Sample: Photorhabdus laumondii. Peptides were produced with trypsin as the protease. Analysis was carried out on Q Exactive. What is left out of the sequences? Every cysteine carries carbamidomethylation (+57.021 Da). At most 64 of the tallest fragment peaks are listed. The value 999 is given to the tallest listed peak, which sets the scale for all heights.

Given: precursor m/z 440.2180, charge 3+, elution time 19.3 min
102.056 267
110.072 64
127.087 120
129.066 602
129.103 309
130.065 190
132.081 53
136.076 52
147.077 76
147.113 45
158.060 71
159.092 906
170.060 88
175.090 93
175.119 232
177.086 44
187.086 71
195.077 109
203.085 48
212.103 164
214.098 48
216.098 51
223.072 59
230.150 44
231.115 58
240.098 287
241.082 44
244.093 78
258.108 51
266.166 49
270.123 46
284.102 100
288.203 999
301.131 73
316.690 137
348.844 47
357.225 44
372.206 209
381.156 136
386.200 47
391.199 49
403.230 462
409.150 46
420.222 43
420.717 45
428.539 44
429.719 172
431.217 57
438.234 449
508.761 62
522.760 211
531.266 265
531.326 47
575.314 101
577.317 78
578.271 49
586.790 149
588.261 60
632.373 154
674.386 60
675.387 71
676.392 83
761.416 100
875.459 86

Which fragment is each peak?
y1 +R = 175.119 | y2 +L = 288.203 | y3 +N[Deamidated] = 403.230 | y4 +K = 531.326 | y4^2 = 266.166 | y5 +T = 632.373 | y5^2 = 316.690 | y6 +E = 761.416 | y7 +N = 875.459 | y7^2 = 438.234 | b2 +EQ = 258.108 | y3-17 = 386.200 | y6-18^2 = 372.206 | y7-17^2 = 429.719 | y8-17^2 = 522.760 | y9-17^2 = 586.790 | b2-18 = 240.098 | b2-17 = 241.082 | a1 = 102.056 | internal-NE-28 = 216.098 | internal-TK = 230.150 | internal-NE = 244.093 | internal-WN = 301.131 | imm(W) = 159.092

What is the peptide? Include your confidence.
EQWNETKN[Deamidated]LR
Estimated confidence: very high
Runners-up: none

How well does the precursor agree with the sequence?
We calculate m/z 440.2177, so the error is +0.6 ppm.